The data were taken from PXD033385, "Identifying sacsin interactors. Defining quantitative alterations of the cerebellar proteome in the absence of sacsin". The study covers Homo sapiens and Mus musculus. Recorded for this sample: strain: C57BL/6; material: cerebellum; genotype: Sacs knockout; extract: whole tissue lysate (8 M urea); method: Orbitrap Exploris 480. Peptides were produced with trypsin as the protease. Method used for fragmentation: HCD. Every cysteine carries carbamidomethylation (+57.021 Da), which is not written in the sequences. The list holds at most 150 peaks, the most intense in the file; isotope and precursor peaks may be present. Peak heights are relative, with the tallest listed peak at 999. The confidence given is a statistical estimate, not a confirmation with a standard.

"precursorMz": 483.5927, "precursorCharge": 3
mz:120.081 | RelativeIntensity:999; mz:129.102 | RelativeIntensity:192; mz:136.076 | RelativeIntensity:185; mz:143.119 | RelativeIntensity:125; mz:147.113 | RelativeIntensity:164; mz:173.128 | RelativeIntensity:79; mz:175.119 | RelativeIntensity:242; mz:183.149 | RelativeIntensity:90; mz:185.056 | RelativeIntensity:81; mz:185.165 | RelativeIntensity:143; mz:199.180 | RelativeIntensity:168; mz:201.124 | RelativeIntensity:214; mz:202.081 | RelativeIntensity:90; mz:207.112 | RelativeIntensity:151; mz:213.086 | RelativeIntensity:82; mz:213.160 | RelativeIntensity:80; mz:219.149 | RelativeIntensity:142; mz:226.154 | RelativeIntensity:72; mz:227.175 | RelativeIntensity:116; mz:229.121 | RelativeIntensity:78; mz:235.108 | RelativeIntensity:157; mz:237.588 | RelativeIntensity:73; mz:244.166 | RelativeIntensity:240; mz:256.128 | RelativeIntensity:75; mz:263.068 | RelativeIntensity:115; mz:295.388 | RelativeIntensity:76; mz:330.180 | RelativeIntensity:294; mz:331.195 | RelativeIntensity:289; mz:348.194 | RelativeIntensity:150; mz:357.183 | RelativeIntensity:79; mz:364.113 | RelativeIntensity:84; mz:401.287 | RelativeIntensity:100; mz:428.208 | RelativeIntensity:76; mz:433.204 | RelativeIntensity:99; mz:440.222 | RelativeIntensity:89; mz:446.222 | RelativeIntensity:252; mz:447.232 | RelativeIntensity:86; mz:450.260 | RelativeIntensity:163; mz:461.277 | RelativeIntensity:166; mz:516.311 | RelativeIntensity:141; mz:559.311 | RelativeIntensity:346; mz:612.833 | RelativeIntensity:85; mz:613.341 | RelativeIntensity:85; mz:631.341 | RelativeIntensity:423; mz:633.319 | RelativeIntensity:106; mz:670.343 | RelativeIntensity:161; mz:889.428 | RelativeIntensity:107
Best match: FSLLVDSQLDSPK [almost certain]
Mods: none; Formula: C65H105N15O22; Calculated mass: 1447.7559 Da; Precursor mass error: +0.3 ppm; Precursor neutral mass: 1447.756 Da; Order taken from the database: F1-S2, D6-Q8
Ion assignments:
m/z 120.081: imm(F)
m/z 129.102: y1-H2O
m/z 147.113: y1
m/z 173.128: int(SL-CO)
m/z 185.165: int(LV-CO)
m/z 199.180: int(LL-CO)
m/z 201.124: int(SL)
m/z 207.112: a2
m/z 213.160: int(LV)
m/z 226.154: y2-H2O
m/z 227.175: int(LL)
m/z 235.108: b2
m/z 244.166: y2
m/z 330.180: b3-H2O
m/z 331.195: y3
m/z 348.194: b3
m/z 446.222: y4
m/z 461.277: b4
m/z 559.311: y5
m/z 670.343: y6-NH3
m/z 889.428: y8